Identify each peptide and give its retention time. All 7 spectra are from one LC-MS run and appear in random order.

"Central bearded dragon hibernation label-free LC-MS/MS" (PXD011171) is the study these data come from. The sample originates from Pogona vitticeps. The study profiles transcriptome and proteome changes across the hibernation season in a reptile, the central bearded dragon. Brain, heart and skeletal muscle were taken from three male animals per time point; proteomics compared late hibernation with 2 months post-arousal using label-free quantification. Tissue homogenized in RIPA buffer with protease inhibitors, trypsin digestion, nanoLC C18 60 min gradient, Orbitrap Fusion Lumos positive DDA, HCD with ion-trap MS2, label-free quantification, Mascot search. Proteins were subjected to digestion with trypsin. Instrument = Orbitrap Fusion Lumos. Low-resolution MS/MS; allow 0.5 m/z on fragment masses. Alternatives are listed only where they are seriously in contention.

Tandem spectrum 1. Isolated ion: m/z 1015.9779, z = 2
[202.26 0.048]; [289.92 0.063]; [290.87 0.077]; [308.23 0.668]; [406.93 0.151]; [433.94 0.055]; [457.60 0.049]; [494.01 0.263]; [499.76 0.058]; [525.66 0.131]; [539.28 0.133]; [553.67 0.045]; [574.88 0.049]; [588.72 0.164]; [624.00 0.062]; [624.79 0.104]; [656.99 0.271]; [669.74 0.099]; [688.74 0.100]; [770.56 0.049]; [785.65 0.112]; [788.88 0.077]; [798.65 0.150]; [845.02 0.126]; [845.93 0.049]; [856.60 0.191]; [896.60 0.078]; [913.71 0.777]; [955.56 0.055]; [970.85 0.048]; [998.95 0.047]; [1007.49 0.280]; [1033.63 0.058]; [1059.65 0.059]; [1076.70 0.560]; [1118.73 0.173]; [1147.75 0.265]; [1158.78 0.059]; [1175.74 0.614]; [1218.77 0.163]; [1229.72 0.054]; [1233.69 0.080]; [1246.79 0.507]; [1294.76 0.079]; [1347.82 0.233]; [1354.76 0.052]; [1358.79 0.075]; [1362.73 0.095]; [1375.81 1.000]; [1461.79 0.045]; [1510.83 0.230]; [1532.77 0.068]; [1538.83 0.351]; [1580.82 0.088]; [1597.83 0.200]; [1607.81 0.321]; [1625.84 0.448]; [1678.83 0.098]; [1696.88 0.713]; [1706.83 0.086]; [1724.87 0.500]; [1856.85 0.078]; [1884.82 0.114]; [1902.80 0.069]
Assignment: NLDRAVEDYVAEYSVC[Carbamidomethyl]K (prob. 0.99)
Peak identities:
457.60	b8++
588.72	b10++
624.00	b11++
688.74	b12++
770.56	a7
785.65	y6
798.65	b7
845.02	y14++
856.60	y7
896.60	b8-NH3
913.71	b8
955.56	y8
1059.65	b9-NH3
1076.70	b9
1118.73	y9
1147.75	a10
1158.78	b10-NH3
1175.74	b10
1218.77	a11
1229.72	b11-NH3
1233.69	y10
1246.79	b11
1347.82	a12
1358.79	b12-NH3
1362.73	y11
1375.81	b12
1461.79	y12
1510.83	a13
1532.77	y13
1538.83	b13
1597.83	a14
1607.81	b14-H2O
1625.84	b14
1706.83	b15-H2O
1724.87	b15
Elution time: 61.5 minutes

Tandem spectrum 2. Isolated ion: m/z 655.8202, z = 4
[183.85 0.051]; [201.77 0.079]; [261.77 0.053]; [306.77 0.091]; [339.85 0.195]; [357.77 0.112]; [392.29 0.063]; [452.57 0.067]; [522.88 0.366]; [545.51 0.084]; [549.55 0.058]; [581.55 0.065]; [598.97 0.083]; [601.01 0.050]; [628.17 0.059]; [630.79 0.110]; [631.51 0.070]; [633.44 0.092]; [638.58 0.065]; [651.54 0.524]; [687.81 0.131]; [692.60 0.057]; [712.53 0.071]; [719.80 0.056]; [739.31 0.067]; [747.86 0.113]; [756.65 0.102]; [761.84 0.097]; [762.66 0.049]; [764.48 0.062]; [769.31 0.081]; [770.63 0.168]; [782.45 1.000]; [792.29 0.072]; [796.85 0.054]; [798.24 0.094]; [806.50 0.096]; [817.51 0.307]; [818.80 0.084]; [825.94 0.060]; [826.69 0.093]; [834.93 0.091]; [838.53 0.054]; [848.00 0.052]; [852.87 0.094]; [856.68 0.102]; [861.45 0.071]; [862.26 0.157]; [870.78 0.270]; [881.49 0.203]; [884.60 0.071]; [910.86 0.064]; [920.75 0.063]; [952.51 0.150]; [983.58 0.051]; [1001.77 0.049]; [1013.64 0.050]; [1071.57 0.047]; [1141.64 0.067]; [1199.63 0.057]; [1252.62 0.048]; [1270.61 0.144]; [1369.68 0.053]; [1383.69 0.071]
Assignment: EVQIEQEKKVEEAQAVMESEMR (prob. 0.99)
Peak identities:
261.77	y4++
633.44	y5-H2O
764.48	y6-H2O
782.45	y6
798.24	y20+++
818.80	y14++
834.93	b14++
838.53	b7-H2O
870.78	b15++
881.49	y7
952.51	y8
Elution time: 54.9 minutes

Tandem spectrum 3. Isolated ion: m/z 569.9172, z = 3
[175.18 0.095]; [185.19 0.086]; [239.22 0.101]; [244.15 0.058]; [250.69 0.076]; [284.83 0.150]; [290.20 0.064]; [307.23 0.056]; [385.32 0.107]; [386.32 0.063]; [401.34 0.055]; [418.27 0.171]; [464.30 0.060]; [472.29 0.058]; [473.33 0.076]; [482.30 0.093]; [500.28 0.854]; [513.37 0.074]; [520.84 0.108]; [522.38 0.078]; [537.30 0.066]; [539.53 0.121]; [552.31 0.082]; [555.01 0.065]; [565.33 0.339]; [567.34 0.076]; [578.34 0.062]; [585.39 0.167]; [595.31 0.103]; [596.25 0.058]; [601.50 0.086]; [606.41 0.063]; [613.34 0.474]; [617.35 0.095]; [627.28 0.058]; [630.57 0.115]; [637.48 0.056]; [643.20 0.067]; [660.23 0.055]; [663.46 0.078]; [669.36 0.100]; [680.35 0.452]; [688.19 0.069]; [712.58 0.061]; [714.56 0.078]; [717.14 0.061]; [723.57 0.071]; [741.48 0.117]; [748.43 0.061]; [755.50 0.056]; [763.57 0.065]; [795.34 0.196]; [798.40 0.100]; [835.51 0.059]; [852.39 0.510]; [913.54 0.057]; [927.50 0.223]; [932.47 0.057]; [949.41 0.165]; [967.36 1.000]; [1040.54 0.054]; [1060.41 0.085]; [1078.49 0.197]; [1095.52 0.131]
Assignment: HTFNIQDGDDFQDR (prob. 0.99)
Peak identities:
175.18	y1
239.22	b2
250.69	b4++
290.20	y2
307.23	b5++
418.27	y3
472.29	a4
482.30	b4-H2O
500.28	b4
565.33	y4
585.39	a5
595.31	b5-H2O
613.34	b5
680.35	y5
741.48	b6
795.34	y6
852.39	y7
913.54	b8
949.41	y8-H2O
967.36	y8
1078.49	y9-NH3
1095.52	y9
Elution time: 46.5 minutes

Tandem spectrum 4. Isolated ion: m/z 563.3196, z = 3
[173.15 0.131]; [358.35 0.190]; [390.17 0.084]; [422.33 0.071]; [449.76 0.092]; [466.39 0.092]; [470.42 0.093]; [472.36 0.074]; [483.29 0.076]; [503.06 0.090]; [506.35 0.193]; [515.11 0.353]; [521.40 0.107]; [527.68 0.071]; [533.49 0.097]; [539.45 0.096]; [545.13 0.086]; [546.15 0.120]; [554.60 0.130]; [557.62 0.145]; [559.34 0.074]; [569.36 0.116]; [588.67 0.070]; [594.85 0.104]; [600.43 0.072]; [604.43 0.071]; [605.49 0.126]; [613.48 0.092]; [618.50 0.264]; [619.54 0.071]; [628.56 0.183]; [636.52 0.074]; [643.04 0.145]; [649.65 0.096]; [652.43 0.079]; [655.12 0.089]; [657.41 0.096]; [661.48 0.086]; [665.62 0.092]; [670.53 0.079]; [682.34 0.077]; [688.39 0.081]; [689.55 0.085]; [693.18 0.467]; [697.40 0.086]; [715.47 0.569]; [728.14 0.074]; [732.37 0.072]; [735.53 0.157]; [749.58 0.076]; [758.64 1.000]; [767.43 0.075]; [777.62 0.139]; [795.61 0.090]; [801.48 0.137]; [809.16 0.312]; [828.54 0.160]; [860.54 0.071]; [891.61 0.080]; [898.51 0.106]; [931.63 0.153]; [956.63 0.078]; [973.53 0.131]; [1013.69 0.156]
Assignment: ATMEELGKLPPVFKK (prob. 0.99)
Peak identities:
173.15	b2
422.33	y3
515.11	b14+++
521.40	y4
557.62	parent-H2O+++
600.43	y5-H2O
618.50	y5
628.56	y11++
657.41	b6-H2O
693.18	y12++
715.47	y6
732.37	b7
749.58	y13-H2O++
758.64	y13++
809.16	y14++
828.54	y7
860.54	b8
956.63	y8
973.53	b9
1013.69	y9
Elution time: 52.0 minutes

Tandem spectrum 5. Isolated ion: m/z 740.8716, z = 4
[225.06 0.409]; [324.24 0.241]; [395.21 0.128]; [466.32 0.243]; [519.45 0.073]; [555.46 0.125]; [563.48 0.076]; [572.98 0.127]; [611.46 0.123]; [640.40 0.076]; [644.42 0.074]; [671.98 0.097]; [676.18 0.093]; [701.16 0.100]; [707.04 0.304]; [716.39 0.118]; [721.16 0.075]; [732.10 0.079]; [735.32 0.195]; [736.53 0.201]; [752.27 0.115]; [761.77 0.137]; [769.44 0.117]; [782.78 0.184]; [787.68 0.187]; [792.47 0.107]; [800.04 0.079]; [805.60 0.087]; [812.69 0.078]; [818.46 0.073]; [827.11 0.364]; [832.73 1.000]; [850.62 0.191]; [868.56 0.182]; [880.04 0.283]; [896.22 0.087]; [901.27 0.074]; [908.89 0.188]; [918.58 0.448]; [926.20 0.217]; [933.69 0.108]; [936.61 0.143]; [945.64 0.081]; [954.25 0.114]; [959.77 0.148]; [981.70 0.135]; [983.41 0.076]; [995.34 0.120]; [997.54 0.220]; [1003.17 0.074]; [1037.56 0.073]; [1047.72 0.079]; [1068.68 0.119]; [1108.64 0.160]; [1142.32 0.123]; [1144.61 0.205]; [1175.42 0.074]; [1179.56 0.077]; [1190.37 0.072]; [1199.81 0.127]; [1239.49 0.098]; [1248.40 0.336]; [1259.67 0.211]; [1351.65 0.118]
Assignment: SHVAAPDFQRPPQAAQDFEQEHLTIK (prob. 0.99)
Peak identities:
225.06	b2
324.24	b3
395.21	b4
466.32	b5
555.46	b10++
563.48	b6
572.98	y9++
611.46	y5
716.39	b13++
736.53	parent-H2O++++
752.27	b14++
761.77	y19+++
787.68	b15++
832.73	y21+++
868.56	y7
880.04	y23+++
901.27	b24+++
908.89	b17++
997.54	y8
1068.68	y18++
1142.32	y19++
1144.61	y9
1199.81	y20++
1248.40	y21++
1259.67	y10
Elution time: 51.3 minutes

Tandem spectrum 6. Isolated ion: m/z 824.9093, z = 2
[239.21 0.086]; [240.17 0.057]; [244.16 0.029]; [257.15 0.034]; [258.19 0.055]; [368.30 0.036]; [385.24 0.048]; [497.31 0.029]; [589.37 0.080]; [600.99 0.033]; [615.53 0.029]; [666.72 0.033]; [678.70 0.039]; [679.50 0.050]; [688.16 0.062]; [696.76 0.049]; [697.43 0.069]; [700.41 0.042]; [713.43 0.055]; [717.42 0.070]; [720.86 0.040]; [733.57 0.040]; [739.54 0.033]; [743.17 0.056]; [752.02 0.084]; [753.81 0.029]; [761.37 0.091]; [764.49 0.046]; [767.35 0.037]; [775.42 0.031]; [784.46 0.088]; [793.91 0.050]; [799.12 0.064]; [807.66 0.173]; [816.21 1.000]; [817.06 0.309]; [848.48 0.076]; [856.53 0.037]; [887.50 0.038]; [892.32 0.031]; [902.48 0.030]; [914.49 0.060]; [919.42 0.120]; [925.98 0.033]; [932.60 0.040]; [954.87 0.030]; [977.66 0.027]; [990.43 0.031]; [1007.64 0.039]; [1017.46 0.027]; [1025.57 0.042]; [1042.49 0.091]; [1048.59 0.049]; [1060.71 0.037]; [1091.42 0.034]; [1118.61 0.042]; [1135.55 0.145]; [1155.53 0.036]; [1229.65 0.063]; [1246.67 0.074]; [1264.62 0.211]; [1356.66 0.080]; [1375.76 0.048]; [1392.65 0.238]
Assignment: QKKESEAMQWQQK (prob. 0.99)
Peak identities:
239.21	b2-H2O
258.19	y2-NH3
368.30	b3-NH3
497.31	b4-NH3
589.37	y4
700.41	y5-NH3
713.43	b6-NH3
717.42	y5
752.02	b12++ or y12-H2O++
761.37	y12++
784.46	b7-NH3
816.21	parent-H2O++
848.48	y6
902.48	y7-NH3
914.49	b8-H2O
919.42	y7
932.60	b8
1042.49	b9-H2O
1048.59	y8
1118.61	y9-NH3
1135.55	y9
1229.65	b10-NH3
1264.62	y10
1356.66	b11-H2O
1375.76	y11-NH3
1392.65	y11
Elution time: 35.0 minutes

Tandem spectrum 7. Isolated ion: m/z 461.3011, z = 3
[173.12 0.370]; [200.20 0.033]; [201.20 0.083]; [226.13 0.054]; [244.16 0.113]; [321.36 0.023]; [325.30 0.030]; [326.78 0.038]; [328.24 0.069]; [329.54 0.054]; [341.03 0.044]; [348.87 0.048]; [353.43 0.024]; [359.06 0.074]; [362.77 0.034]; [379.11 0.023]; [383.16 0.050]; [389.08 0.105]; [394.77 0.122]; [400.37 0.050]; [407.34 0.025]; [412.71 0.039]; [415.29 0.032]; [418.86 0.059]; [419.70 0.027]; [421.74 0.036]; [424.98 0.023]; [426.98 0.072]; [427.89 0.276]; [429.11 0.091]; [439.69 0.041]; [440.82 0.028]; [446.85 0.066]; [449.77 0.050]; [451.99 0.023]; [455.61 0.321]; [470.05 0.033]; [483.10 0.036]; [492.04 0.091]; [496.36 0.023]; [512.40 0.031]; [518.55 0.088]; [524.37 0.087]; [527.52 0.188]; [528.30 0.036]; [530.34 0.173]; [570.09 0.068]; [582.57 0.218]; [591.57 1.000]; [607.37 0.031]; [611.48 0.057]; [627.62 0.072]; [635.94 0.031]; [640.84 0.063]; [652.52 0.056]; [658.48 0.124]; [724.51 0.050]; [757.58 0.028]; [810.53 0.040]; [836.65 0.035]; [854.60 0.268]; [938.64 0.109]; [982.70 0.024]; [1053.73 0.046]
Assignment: TVKAKPVKASKPK (prob. 0.99)
Peak identities:
173.12	a2
201.20	b2
244.16	y2
362.77	b7++
394.77	y11+++
400.37	b4
427.89	y8++ or y12+++
455.61	parent-H2O+++
492.04	y9++
512.40	y5-H2O
518.55	y10-H2O++
527.52	y10++
530.34	y5
570.09	b11++
582.57	y11-H2O++
591.57	y11++
658.48	y6
724.51	b7
757.58	y7
854.60	y8
982.70	y9
1053.73	y10
Elution time: 23.7 minutes